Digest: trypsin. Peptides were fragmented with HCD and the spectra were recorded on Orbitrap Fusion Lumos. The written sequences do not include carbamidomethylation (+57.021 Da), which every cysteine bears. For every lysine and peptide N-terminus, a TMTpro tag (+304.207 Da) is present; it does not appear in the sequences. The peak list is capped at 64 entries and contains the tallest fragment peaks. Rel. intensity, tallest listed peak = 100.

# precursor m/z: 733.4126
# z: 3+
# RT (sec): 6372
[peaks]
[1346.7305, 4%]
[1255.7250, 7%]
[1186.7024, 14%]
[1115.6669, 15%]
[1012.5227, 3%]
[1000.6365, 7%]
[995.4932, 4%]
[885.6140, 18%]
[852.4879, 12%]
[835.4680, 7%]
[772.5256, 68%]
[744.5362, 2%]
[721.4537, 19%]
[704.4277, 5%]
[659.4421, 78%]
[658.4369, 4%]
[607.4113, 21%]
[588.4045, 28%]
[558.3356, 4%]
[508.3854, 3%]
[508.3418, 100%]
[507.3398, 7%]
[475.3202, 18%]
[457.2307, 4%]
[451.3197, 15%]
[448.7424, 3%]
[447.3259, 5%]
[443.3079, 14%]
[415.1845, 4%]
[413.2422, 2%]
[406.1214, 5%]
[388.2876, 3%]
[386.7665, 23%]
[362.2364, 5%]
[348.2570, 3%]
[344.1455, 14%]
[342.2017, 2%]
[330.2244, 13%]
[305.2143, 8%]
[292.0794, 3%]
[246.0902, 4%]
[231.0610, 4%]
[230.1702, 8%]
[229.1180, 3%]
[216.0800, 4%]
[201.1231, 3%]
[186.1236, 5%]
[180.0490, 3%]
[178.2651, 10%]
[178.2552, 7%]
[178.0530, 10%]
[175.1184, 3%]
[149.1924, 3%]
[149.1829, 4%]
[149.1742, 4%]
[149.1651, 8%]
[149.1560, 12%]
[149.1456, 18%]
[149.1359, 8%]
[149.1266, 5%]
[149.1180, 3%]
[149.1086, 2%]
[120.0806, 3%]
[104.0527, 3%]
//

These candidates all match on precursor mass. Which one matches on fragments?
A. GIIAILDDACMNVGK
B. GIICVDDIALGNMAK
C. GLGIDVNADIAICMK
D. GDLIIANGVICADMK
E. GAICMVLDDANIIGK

GIIAILDDACMNVGK, labeled A. b and y ions matched to peaks: 16 for A, 4 for B, 3 for C, 2 for D and 3 for E.

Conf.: very high
Peak labels:
mz,ion
508.34,y2
659.44,b4
772.53,b5
588.40,b3
607.41,y3
721.45,y4
475.32,b2
885.61,b6
451.32,y1
1115.67,b8
1186.70,b9
344.15,int. LDD
852.49,y5
305.21,intact tag
1000.64,b7
835.47,y5-NH3
406.12,int. CMN
362.24,b1
447.33,a2
704.43,y4-NH3
231.06,int. DD
995.49,y6-NH3
246.09,int. MN
457.23,int. ILDD
1346.73,b10
415.18,int. LDDA
1012.52,y6
229.12,int. LD
292.08,int. CM
201.12,int. LD-CO
104.05,M immonium
413.24,int. AILD
744.54,a5
342.20,int. ILD